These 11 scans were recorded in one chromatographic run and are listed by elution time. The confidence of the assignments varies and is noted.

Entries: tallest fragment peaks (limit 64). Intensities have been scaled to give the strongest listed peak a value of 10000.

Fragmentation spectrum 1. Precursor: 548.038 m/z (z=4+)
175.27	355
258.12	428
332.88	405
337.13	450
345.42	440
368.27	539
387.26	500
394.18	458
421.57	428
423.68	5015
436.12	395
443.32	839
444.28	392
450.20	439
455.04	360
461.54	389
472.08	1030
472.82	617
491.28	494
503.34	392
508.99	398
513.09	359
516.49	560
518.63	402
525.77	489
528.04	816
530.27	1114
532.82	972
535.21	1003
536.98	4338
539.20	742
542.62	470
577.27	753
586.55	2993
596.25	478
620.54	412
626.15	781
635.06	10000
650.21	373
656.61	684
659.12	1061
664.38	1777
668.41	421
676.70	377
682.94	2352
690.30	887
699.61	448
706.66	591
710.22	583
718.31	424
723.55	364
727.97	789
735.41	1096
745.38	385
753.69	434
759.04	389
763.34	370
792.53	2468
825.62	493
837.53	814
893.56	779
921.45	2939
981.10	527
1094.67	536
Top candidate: [+57.0215]-LAHGVEAGEPVETPTVVRDR, probability 0.35 / LAH[+57.0215]GVEAGEPVETPTVVRDR, probability 0.35
The peaks do not settle the modification site.
Assignments (first sequence): 175.27 = y1; 745.38 = y6; 536.98 = y9²⁺; 586.55 = y10²⁺; 635.06 = y11²⁺; 423.68 = y11³⁺; 699.61 = y12²⁺; 727.97 = y13²⁺; 763.34 = y14²⁺; 535.21 = b5; 664.38 = b6; 735.41 = b7; 792.53 = b8; 921.45 = b9; 690.30 = y12-H2O²⁺

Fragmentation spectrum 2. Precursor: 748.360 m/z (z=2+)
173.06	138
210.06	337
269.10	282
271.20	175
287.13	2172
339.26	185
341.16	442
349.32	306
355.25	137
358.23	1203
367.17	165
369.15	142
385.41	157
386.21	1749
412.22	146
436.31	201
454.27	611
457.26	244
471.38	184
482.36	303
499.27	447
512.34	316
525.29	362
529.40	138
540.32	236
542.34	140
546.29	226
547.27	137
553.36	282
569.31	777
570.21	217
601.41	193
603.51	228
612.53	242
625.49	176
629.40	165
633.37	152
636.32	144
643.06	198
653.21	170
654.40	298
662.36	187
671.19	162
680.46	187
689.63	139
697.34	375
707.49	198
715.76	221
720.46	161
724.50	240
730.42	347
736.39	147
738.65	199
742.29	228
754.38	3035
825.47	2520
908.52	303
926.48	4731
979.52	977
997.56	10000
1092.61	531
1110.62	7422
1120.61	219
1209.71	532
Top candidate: N[+0.9840]GNVIATAGQGYSSR, probability 0.95
Chemical formula: C61H98N20O24
Calculated monoisotopic mass: 1494.7063 Da
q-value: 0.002
Assignments: 349.32 = y3; 512.34 = y4; 569.31 = y5; 697.34 = y6; 754.38 = y7; 825.47 = y8; 926.48 = y9; 997.56 = y10; 1110.62 = y11; 1209.71 = y12; 287.13 = b3; 386.21 = b4; 499.27 = b5; 742.29 = b8; 908.52 = y9-H2O; 979.52 = y10-H2O; 1092.61 = y11-H2O; 269.10 = b3-H2O; 482.36 = b5-NH3; 553.36 = b6-NH3; 654.40 = b7-NH3; 724.50 = b8-H2O; 358.23 = a4

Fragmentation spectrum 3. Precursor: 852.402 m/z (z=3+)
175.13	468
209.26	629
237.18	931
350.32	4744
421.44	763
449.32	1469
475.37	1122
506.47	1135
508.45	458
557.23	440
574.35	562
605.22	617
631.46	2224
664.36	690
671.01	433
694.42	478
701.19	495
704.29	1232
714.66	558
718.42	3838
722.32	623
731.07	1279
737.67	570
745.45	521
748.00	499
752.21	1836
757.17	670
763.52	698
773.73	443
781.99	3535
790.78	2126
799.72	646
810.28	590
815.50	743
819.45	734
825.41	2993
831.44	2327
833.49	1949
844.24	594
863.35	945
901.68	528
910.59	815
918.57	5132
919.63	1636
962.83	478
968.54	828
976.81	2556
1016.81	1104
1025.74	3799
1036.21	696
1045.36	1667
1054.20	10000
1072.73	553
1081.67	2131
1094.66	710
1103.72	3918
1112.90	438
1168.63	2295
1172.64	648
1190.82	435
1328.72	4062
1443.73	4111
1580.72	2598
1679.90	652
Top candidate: LVHVGPN[+0.9840]GTVHDC[+57.0215]SYSLSGVGGADR, probability 0.95
Chemical formula: C107H167N33O38S
Calculated monoisotopic mass: 2554.1870 Da
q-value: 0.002
Assignments: 175.13 = y1; 475.37 = y5; 574.35 = y6; 631.46 = y7; 718.42 = y8; 831.44 = y9; 918.57 = y10; 1081.67 = y11; 1168.63 = y12; 1328.72 = y13; 1443.73 = y14; 722.32 = y14²⁺; 1580.72 = y15; 790.78 = y15²⁺; 1679.90 = y16; 976.81 = y19²⁺; 1025.74 = y20²⁺; 1054.20 = y21²⁺; 1103.72 = y22²⁺; 350.32 = b3; 449.32 = b4; 506.47 = b5; 694.42 = b13²⁺; 819.45 = b15²⁺; 863.35 = b16²⁺; 1016.81 = y20-H2O²⁺; 421.44 = a4; 781.99 = y23³⁺ or y15-H2O²⁺; 910.59 = b17-H2O²⁺ or y18-H2O²⁺; 1045.36 = y21-H2O²⁺ or y21-NH3²⁺

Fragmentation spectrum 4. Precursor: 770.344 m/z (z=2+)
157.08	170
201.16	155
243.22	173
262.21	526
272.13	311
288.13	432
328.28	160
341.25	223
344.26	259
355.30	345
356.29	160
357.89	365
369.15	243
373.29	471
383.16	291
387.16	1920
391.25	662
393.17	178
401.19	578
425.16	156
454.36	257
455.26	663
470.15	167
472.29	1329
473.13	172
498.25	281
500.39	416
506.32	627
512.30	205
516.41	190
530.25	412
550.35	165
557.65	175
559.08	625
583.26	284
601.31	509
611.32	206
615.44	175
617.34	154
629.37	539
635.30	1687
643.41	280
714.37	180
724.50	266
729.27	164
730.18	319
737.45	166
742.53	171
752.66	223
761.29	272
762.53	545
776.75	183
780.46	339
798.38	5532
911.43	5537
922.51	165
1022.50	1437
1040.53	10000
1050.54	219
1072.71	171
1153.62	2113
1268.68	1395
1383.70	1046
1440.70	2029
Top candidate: no peptide assigned

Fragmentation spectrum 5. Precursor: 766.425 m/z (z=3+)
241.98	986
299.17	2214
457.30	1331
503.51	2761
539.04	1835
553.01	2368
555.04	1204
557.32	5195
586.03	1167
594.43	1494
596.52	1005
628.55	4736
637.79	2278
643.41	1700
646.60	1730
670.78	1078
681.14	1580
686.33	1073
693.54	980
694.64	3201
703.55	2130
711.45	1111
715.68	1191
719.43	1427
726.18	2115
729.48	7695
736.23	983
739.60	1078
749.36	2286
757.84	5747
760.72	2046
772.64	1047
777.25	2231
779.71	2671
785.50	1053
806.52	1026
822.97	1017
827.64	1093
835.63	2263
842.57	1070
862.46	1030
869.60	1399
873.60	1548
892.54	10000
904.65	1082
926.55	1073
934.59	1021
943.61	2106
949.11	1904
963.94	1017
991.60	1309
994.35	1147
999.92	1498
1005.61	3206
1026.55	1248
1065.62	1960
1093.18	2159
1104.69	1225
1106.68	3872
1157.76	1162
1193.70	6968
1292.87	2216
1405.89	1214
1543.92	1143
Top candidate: no peptide assigned

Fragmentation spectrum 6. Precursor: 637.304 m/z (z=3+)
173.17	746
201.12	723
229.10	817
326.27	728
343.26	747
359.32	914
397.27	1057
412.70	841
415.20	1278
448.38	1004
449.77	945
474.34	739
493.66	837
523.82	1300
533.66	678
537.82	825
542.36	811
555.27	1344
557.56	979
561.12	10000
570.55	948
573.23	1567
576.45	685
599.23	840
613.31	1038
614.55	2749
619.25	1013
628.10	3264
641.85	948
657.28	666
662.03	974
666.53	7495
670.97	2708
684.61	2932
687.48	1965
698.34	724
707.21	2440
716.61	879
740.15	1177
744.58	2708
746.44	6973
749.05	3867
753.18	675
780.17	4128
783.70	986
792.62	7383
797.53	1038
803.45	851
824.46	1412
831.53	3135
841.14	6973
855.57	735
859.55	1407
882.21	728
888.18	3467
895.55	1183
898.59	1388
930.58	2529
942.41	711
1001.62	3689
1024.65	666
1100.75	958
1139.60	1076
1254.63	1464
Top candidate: IDPSEIDDEAHNVDIAR as its M+1 isotope, probability 0.99
Chemical formula: C79H125N23O32
Calculated monoisotopic mass: 1907.8861 Da
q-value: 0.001
Assignments: 359.32 = y3; 474.34 = y4; 573.23 = y5; 687.48 = y6; 824.46 = y7; 412.70 = y7²⁺; 895.55 = y8; 448.38 = y8²⁺; 1024.65 = y9; 1139.60 = y10; 570.55 = y10²⁺; 1254.63 = y11; 628.10 = y11²⁺; 684.61 = y12²⁺; 749.05 = y13²⁺; 792.62 = y14²⁺; 841.14 = y15²⁺; 561.12 = y15³⁺; 898.59 = y16²⁺; 229.10 = b2; 326.27 = b3; 542.36 = b5; 201.12 = a2; 555.27 = y5-H2O or y15-H2O³⁺

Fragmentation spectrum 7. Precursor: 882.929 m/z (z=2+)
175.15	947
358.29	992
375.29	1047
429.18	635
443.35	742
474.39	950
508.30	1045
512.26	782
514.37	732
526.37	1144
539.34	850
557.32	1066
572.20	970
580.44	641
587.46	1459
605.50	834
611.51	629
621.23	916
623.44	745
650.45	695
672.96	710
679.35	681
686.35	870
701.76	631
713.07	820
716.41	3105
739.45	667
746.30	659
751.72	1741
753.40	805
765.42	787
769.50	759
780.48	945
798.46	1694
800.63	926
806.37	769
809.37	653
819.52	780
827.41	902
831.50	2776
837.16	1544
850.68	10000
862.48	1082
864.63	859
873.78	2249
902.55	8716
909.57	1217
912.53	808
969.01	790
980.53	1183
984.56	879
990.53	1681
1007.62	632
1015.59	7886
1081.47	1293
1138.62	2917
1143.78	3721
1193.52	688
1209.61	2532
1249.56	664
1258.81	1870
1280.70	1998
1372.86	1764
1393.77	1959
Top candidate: M[+15.9949]DENDKLADELVTVR as its M+1 isotope, probability 0.99
Chemical formula: C72H122N20O29S
Calculated monoisotopic mass: 1762.8407 Da
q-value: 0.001
Assignments: 175.15 = y1; 375.29 = y3; 474.39 = y4; 587.46 = y5; 716.41 = y6; 831.50 = y7; 902.55 = y8; 1015.59 = y9; 508.30 = y9²⁺; 1143.78 = y10; 1258.81 = y11; 1372.86 = y12; 751.72 = y13²⁺; 621.23 = b5; 862.48 = b7; 358.29 = y3-NH3; 873.78 = precursor-H2O²⁺

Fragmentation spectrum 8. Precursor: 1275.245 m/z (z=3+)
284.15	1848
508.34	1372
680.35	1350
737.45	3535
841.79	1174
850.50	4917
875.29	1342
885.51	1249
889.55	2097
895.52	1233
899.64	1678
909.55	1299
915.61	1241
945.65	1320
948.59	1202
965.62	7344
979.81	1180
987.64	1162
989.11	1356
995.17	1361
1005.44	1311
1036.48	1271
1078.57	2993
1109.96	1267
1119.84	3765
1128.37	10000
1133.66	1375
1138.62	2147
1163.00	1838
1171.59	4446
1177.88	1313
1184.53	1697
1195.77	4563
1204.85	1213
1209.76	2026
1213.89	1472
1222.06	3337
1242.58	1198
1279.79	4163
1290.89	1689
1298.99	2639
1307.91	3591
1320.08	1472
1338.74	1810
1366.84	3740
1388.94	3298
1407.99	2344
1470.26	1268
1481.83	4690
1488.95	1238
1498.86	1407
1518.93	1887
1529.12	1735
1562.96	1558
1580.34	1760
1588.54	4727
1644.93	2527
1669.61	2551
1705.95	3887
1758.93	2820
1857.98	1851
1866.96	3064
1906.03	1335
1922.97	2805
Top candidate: IEVMGTDDDDDFPWVEEDEYRELYKQM[+15.9949]VLAR as its M+1 isotope, probability 0.50
Assignments: 915.61 = y14²⁺; 979.81 = y15²⁺; 1366.84 = y21²⁺; 1119.84 = b19²⁺; 1481.83 = y23²⁺ or b24²⁺

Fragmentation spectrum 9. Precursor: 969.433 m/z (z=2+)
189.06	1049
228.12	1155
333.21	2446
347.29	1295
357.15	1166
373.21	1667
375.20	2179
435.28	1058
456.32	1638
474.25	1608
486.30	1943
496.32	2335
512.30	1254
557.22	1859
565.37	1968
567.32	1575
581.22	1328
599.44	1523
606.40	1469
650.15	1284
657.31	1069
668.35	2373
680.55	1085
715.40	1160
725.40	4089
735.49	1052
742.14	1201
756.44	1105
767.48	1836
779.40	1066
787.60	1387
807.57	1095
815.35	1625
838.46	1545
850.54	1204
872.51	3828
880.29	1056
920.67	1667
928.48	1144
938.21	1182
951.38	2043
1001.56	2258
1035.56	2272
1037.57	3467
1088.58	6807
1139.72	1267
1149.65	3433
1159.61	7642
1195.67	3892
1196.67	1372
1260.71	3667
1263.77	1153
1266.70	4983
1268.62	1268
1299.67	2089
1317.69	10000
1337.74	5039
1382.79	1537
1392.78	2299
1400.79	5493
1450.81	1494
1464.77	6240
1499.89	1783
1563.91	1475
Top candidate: unassigned

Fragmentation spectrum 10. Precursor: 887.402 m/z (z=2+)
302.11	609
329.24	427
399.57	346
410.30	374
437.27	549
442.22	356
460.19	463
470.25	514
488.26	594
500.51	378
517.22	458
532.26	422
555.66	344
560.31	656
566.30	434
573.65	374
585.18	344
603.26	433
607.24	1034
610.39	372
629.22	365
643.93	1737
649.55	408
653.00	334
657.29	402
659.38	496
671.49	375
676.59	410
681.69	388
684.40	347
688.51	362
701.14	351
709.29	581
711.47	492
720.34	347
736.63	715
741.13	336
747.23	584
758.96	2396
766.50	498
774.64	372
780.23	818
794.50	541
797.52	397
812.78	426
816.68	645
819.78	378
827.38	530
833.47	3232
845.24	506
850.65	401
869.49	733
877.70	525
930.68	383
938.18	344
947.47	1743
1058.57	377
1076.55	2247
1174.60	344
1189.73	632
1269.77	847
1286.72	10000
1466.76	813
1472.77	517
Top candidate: N[+0.9840]ADGEPIENPEGLFDR, probability 0.95
Chemical formula: C75H112N20O30
Calculated monoisotopic mass: 1772.7853 Da
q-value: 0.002
Assignments: 437.27 = y3; 607.24 = y5; 833.47 = y7; 947.47 = y8; 1076.55 = y9; 1189.73 = y10; 1286.72 = y11; 643.93 = y11²⁺; 1472.77 = y13; 794.50 = y14²⁺; 302.11 = b3; 488.26 = b5; 585.18 = b6; 827.38 = b8; 532.26 = y4-H2O; 1058.57 = y9-H2O; 1269.77 = y11-NH3; 470.25 = b5-H2O; 1466.76 = b14-H2O; 460.19 = a5

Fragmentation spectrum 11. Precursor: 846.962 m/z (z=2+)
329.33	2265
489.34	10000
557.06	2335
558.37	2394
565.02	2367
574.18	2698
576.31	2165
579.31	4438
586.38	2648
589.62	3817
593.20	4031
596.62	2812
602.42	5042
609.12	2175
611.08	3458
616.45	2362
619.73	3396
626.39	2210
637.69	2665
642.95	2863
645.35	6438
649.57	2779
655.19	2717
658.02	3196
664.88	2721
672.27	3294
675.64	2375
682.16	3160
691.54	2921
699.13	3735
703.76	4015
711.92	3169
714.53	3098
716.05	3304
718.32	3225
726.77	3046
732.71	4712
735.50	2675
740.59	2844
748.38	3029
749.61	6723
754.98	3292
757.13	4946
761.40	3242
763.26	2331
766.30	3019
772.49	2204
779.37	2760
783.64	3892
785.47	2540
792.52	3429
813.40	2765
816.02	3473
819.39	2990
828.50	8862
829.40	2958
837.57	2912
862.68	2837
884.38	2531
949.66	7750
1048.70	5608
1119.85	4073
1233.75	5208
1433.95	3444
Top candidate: [+57.0215]-TTSLNAVSLFIPSSAK, probability 0.65
Assignments: 489.34 = y5; 602.42 = y6; 749.61 = y7; 862.68 = y8; 949.66 = y9; 1048.70 = y10; 1119.85 = y11; 1233.75 = y12; 1433.95 = y14; 645.35 = b6; 329.33 = b3-H2O; 813.40 = b8-H2O

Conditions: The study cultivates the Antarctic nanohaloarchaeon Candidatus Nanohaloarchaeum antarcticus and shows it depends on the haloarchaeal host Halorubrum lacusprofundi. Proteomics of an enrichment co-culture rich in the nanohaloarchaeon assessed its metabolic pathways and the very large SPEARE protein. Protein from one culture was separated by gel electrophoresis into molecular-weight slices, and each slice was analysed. Digestion: trypsin. Acquired on Orbitrap Fusion Lumos. Fragment masses are of low resolution, good to about 0.5 m/z.